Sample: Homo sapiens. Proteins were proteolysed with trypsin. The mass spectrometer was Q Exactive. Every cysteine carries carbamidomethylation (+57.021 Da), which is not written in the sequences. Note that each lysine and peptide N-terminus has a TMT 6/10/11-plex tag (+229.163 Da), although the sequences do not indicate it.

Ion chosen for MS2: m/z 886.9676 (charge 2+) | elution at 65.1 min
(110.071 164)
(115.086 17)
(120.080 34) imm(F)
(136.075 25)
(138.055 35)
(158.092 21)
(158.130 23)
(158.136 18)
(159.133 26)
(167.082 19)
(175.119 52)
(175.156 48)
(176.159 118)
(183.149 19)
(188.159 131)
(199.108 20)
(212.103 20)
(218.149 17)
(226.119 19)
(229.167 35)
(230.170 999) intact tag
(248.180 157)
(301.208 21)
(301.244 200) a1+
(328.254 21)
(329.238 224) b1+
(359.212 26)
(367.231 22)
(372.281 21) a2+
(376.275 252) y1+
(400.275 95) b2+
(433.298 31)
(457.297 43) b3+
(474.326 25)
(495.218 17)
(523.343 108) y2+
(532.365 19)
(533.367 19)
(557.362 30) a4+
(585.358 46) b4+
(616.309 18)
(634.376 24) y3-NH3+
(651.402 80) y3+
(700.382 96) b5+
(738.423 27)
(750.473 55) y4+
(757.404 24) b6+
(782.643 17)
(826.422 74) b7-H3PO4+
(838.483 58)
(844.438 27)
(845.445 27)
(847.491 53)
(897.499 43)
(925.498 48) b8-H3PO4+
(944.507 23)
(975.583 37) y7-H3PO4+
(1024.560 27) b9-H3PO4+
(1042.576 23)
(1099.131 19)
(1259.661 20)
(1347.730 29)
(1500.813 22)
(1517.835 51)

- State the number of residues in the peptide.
  It contains 12 residues.

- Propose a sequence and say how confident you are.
  VAGQDGS[Phospho]VVQFK
ID confidence: 99%

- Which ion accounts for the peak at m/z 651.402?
  The ion y3+ accounts for m/z 651.402: the last 3 residues (QFK), charge 1+.